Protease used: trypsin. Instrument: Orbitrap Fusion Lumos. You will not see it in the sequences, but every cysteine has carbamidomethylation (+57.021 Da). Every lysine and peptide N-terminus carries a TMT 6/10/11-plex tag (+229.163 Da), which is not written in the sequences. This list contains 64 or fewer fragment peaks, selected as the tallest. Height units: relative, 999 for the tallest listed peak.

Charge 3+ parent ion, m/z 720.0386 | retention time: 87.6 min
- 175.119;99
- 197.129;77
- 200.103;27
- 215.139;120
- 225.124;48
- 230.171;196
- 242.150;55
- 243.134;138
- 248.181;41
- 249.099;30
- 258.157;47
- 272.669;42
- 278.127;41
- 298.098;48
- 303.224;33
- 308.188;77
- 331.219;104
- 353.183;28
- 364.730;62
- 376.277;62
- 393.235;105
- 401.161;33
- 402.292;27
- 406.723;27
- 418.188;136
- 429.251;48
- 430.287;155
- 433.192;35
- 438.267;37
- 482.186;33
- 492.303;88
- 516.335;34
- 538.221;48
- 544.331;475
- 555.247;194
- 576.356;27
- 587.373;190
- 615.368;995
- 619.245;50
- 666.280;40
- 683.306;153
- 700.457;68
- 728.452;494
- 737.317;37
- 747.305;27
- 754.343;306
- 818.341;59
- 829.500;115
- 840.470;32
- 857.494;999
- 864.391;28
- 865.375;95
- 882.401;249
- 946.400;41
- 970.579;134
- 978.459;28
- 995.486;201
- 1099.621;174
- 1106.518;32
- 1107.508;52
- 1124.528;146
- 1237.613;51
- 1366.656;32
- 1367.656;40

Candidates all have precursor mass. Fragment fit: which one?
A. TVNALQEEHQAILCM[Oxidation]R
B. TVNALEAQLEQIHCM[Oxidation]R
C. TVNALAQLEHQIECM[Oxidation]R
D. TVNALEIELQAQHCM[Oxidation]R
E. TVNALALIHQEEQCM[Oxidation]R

Option D: TVNALEIELQAQHCM[Oxidation]R. For the b and y ions, the match counts are 7 for A, 9 for B, 7 for C, 14 for D and 7 for E.

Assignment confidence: firm
Peak annotations: 175.119 = y1+; 200.103 = internal-QA; 215.139 = internal-LE-CO; 225.124 = internal-LE-H2O; 230.171 = tag ion; 242.150 = internal-LQ; 243.134 = internal-LE; 258.157 = y2-CH4SO+; 298.098 = internal-HC; 303.224 = a1+; 331.219 = b1+; 401.161 = y6-NH3++; 402.292 = a2+; 418.188 = y3-CH4SO+; 430.287 = b2+; 482.186 = y3+; 516.335 = a3+; 544.331 = b3+; 555.247 = y4-CH4SO+; 587.373 = a4+; 615.368 = b4+; 619.245 = y4+; 683.306 = y5-CH4SO+; 700.457 = a5+; 728.452 = b5+; 747.305 = y5+; 754.343 = y6-CH4SO+; 818.341 = y6+; 829.500 = a6+; 840.470 = b6-NH3+; 857.494 = b6+; 882.401 = y7-CH4SO+; 946.400 = y7+; 970.579 = b7+; 995.486 = y8-CH4SO+; 1099.621 = b8+; 1124.528 = y9-CH4SO+; 1237.613 = y10-CH4SO+; 1366.656 = y11-CH4SO+; 1367.656 = y11-CH4SO+ isotope